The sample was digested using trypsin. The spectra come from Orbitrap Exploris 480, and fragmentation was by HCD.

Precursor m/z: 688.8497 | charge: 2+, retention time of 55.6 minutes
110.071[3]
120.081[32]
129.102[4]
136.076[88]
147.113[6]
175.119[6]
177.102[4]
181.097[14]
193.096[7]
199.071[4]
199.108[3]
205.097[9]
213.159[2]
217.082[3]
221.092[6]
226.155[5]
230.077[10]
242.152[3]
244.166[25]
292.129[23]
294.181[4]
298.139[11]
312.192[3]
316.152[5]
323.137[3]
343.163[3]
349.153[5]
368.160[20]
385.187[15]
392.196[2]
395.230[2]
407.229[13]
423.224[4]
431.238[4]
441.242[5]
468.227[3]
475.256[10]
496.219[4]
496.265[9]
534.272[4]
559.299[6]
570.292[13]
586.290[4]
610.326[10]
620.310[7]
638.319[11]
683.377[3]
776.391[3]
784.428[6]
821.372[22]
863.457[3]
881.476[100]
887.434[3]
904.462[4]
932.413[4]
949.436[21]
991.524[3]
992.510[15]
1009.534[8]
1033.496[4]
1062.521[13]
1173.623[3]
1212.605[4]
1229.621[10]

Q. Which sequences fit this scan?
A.
#1 FGYQPTIYYPK (high)

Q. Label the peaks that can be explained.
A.
120.081 immonium F
129.102 y1-H2O
136.076 immonium Y
147.113 y1
177.102 a2
181.097 internal PT-H2O
193.096 internal GY-CO
199.108 internal PT
205.097 b2
221.092 internal GY
226.155 y2-H2O
244.166 y2
292.129 internal YQ
294.181 internal PTI-H2O
312.192 internal PTI
349.153 internal GYQ
368.160 b3
407.229 y3
441.242 y7²⁺
468.227 a4
475.256 internal PTIY
496.219 b4
496.265 y8-H2O²⁺
570.292 y4
638.319 internal PTIYY
683.377 y5
784.428 y6
881.476 y7
991.524 y8-H2O
992.510 y8-NH3
1009.534 y8
1212.605 y10-NH3
1229.621 y10

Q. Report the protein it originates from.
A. NAD(P)H-hydrate epimerase (Naxe, Q8K4Z3), residues 128 to 138.

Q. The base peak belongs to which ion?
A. That's y7 at m/z 881.476, in other words the last 7 residues (PTIYYPK), charge 1+.

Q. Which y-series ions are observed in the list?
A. y1, y2, y3, y4, y5, y6, y7, y8 and y10.

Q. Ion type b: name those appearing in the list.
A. b2, b3 and b4.